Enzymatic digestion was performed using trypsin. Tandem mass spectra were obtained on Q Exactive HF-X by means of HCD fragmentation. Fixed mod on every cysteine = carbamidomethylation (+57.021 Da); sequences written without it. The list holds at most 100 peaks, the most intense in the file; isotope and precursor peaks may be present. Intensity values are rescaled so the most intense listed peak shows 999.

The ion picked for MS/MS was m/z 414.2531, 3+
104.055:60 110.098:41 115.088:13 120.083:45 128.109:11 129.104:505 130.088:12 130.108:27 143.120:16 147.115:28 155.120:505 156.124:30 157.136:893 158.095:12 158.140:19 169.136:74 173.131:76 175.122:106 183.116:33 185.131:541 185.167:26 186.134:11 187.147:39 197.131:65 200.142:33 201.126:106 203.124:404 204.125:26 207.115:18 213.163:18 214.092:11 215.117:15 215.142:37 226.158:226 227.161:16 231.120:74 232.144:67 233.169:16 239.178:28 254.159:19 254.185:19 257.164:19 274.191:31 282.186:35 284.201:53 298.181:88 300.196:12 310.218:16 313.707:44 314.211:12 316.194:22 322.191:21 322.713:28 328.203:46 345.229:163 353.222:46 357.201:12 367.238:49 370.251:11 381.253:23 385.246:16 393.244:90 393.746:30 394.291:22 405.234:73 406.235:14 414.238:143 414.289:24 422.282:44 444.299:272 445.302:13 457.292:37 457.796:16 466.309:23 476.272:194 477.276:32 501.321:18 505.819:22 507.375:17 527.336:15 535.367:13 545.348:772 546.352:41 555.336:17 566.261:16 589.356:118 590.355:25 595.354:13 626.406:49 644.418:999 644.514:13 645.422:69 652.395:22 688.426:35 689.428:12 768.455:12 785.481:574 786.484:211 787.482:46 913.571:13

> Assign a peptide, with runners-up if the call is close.
1. VMPKPVIAMVR (almost certain, 99%)

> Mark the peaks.
785.481 y(7); 203.124 a(2); 786.484 y(7) 13C; 476.272 y(4); 589.356 y(5); 175.122 y(1); 393.244 y(7)^2+; 231.120 b(2); 405.234 y(3); 104.055 immonium M; 787.482 y(7) 13C2; 422.282 internal PKPV; 457.292 y(8)^2+; 688.426 y(6); 477.276 y(4) 13C; 274.191 y(2); 393.746 y(7)^2+ 13C; 204.125 a(2) 13C; 590.355 y(5) 13C; 381.253 internal PVIA; 652.395 b(6); 505.819 y(9)^2+; 257.164 y(2)-17; 457.796 y(8)^2+ 13C; 310.218 internal PVI; 406.235 y(3) 13C; 535.367 internal PKPVI; 913.571 y(8); 768.455 y(7)-17; 689.428 y(6) 13C; 158.095 y(1)-17; 357.201 internal MPK
Apparently also in the isolation window: AIVTVLGR (2+), giving 185.131 b(2); 232.144 y(2); 284.201 b(3); 345.229 y(3); 444.299 y(4); 545.348 y(5); 644.418 y(6)